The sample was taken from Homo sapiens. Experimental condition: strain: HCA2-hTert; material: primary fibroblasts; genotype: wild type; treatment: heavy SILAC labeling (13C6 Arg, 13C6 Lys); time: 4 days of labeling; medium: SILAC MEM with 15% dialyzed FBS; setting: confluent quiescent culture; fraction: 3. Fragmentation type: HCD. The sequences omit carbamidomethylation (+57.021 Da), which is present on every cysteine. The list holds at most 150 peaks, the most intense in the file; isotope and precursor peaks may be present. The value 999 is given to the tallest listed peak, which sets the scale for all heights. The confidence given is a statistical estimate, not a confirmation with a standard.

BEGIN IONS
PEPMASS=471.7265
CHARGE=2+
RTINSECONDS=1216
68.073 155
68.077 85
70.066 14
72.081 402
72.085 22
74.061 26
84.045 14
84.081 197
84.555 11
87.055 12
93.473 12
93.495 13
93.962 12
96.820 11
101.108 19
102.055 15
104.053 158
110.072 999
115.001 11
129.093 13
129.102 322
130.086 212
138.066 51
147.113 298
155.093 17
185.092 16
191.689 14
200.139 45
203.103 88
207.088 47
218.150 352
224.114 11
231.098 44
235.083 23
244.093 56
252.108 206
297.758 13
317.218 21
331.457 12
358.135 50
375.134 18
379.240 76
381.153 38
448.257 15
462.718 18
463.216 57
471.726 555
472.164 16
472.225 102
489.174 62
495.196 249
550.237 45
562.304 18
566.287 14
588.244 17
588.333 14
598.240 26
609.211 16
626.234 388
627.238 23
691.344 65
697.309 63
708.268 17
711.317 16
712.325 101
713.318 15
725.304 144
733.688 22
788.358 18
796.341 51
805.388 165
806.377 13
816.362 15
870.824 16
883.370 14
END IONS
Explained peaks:
m/z 72.081: imm. V
m/z 84.045: imm. E-H2O
m/z 84.081: imm. K-NH3
m/z 87.055: imm. N
m/z 101.108: imm. K
m/z 102.055: imm. E
m/z 104.053: imm. M
m/z 110.072: imm. H
m/z 129.102: y1-H2O
m/z 130.086: y1-NH3
m/z 147.113: y1
m/z 200.139: y2-H2O
m/z 218.150: y2
m/z 224.114: a2
m/z 235.083: b2-NH3
m/z 244.093: internal NE
m/z 252.108: b2
m/z 317.218: y3
m/z 358.135: internal NEN
m/z 375.134: internal ENM
m/z 381.153: b3
m/z 448.257: y4
m/z 462.718: parent-H2O^2+
m/z 463.216: parent-NH3^2+
m/z 471.726: parent^2+
m/z 472.225: parent^2+ isotope
m/z 489.174: internal NENM
m/z 495.196: b4
m/z 562.304: y5
m/z 598.240: a5
m/z 609.211: b5-NH3
m/z 626.234: b5
m/z 627.238: b5 isotope
m/z 691.344: y6
m/z 697.309: a6
m/z 725.304: b6
m/z 788.358: y7-NH3
m/z 796.341: b7
m/z 805.388: y7
Candidate peptides:
#1 HNENMVAK (prob. 99%)
Monoisotopic mass: 941.4389 Da | Precursor error: -0.5 ppm | Bonds covered: 7 of 7 | Protein's organism: Homo sapiens | Neutral mass: 941.438 Da | Order not fixed by the main ion series: none